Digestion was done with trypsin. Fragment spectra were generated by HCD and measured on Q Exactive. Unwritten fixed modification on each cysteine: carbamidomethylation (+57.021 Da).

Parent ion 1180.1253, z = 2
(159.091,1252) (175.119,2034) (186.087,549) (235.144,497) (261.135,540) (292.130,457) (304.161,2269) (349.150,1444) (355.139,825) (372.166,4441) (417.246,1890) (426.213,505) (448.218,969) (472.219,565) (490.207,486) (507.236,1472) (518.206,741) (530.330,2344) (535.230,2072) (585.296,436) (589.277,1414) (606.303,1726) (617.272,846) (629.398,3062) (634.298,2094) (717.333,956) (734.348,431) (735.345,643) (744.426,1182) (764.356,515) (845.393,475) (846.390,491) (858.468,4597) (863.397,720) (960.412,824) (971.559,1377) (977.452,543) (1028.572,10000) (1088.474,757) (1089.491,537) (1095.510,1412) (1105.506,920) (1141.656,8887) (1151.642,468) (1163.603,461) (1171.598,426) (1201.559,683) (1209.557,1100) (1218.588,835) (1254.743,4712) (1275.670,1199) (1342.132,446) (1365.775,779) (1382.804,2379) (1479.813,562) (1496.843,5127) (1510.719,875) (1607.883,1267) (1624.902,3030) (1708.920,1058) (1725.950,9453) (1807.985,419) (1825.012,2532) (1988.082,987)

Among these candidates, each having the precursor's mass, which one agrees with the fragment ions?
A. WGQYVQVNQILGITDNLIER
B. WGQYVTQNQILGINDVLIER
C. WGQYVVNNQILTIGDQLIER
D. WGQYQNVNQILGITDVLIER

Best fit: B
Matched b and y ions by option: 10 for A, 25 for B, 11 for C and 10 for D.

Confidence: almost certain
Fragment assignments: 175.119 y1 | 304.161 y2 | 417.246 y3 | 530.330 y4 | 629.398 y5 | 744.426 y6 | 858.468 y7 | 971.559 y8 | 1028.572 y9 | 1141.656 y10 | 1254.743 y11 | 1382.804 y12 | 1496.843 y13 | 1624.902 y14 | 1725.950 y15 | 1825.012 y16 | 1988.082 y17 | 372.166 b3 | 535.230 b4 | 634.298 b5 | 735.345 b6 | 863.397 b7 | 977.452 b8 | 1105.506 b9 | 1218.588 b10 | 1365.775 y12-NH3 | 1479.813 y13-NH3 | 1607.883 y14-NH3 | 1708.920 y15-NH3 | 1807.985 y16-NH3 | 355.139 b3-NH3 | 518.206 b4-NH3 | 617.272 b5-NH3 | 717.333 b6-H2O | 845.393 b7-H2O | 960.412 b8-NH3 | 1088.474 b9-NH3 | 1201.559 b10-NH3 | 507.236 a4 | 606.303 a5 | 186.087 internal-GQ | 292.130 internal-QY | 349.150 internal-GQY | 448.218 internal-GQYV | 159.091 immonium W | 846.390 b7-H2O isotope